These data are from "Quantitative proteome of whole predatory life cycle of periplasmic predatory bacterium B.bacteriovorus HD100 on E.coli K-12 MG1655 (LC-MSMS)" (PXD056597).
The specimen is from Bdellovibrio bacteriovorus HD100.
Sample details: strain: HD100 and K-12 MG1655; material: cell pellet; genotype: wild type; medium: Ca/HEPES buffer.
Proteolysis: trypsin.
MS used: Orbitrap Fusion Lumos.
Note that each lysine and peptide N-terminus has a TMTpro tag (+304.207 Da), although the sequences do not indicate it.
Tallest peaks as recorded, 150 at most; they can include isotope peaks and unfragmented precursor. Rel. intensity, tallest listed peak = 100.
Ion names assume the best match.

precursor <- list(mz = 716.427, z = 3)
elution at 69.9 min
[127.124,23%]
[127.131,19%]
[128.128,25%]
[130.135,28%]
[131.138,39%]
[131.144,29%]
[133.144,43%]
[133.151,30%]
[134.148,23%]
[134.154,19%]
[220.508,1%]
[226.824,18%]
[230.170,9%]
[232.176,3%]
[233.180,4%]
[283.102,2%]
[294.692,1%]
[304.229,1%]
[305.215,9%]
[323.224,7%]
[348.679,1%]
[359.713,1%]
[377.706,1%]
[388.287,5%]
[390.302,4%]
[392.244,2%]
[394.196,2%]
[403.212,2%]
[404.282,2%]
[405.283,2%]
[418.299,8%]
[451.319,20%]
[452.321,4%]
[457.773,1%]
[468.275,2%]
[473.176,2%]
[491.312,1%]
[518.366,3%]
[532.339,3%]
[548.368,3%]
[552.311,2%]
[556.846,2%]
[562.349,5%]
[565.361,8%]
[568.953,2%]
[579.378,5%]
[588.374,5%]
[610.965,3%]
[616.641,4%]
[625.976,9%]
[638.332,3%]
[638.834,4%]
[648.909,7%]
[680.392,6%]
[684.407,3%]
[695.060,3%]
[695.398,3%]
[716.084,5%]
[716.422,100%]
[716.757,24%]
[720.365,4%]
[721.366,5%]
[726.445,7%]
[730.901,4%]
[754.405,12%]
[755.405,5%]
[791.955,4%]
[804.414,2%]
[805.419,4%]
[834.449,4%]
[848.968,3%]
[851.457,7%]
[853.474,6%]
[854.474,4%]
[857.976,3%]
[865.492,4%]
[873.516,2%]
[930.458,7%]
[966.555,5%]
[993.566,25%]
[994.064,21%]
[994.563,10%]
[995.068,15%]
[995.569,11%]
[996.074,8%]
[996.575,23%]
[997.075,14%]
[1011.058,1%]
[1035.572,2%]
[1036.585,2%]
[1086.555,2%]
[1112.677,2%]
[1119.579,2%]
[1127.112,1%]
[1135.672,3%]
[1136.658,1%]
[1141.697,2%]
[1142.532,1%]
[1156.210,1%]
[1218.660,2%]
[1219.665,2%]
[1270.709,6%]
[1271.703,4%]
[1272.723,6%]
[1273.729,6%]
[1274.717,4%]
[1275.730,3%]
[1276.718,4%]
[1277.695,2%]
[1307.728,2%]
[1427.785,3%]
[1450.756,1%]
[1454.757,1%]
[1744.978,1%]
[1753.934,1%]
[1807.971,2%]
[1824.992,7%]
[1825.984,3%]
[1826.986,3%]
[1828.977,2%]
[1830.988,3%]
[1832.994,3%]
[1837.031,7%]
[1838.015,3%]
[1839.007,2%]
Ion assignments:
y1	451.319
y3	565.361
y4	680.392
y5	1112.677
y5^2	556.846
y7^2	648.909
y11^2	865.492
b1	418.299
b2	532.339
b5	851.457
b7	1035.572
b9^2	791.955
b11^2	848.968
y2-NH3	491.312
a1	390.302
precursor^3	716.422
tag ion	305.215
tag reporter	127.124
tag reporter	127.131
tag reporter	128.128
tag reporter	130.135
tag reporter	131.138
tag reporter	131.144
tag reporter	133.144
tag reporter	133.151
tag reporter	134.148
tag reporter	134.154
y1 M+1	452.321
precursor^3 M+1	716.757
ID: LNFGDAIKDGGK
Certainty: 65%
Alternative assignments: INFGDAIKDGGK - 35%
These differ only by I and L, which have the same mass.